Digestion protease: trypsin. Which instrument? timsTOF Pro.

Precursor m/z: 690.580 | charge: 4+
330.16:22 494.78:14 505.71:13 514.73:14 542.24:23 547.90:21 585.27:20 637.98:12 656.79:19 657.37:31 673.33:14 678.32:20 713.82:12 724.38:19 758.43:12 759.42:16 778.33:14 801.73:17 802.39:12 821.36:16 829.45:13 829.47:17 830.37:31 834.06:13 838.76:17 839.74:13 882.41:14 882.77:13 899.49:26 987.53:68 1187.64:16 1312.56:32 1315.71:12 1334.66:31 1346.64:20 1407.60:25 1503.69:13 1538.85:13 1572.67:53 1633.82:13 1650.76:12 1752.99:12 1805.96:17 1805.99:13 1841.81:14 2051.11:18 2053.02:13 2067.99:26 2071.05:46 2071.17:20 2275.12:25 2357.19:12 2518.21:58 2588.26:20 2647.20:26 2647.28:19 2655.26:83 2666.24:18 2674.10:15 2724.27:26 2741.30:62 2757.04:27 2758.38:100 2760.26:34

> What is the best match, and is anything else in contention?
NGANEGFHEAVGEIM(+15.99)SLSAATPHYLK [99%]

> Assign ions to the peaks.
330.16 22 none
494.78 14 none
505.71 13 b10-NH3++
514.73 14 none
542.24 23 none
547.90 21 none
585.27 20 none
637.98 12 none
656.79 19 b13++
657.37 31 y5+
673.33 14 none
678.32 20 none
713.82 12 none
724.38 19 y13++
758.43 12 y6+
759.42 16 none
778.33 14 b15-NH3++
801.73 17 y22+++
802.39 12 none
821.36 16 b16-H2O++
829.45 13 y7+
829.47 17 none
830.37 31 b16++
834.06 13 none
838.76 17 none
839.74 13 y23+++
882.41 14 y25+++
882.77 13 none
899.49 26 none
987.53 68 y9+
1187.64 16 y11+
1312.56 32 b13+
1315.71 12 none
1334.66 31 y12+
1346.64 20 none
1407.60 25 none
1503.69 13 none
1538.85 13 none
1572.67 53 b15+
1633.82 13 y15+
1650.76 12 none
1752.99 12 none
1805.96 17 none
1805.99 13 none
1841.81 14 b18-H2O+
2051.11 18 none
2053.02 13 y19-NH3+
2067.99 26 none
2071.05 46 none
2071.17 20 none
2275.12 25 none
2357.19 12 none
2518.21 58 none
2588.26 20 y24+
2647.20 26 none
2647.28 19 none
2655.26 83 none
2666.24 18 none
2674.10 15 none
2724.27 26 none
2741.30 62 none
2757.04 27 none
2758.38 100 none
2760.26 34 none

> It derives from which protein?
Angiotensin-converting enzyme 2 (ACE2, Q58DD0), residues 393 to 418.

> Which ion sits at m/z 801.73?
mz=801.73; ion=y22+++; description=the last 22 residues (EGFHEAVGEIMSLSAATPHYLK), charge 3+

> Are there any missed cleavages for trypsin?
Missed sites: 0.

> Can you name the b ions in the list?
b13, b15 and b16.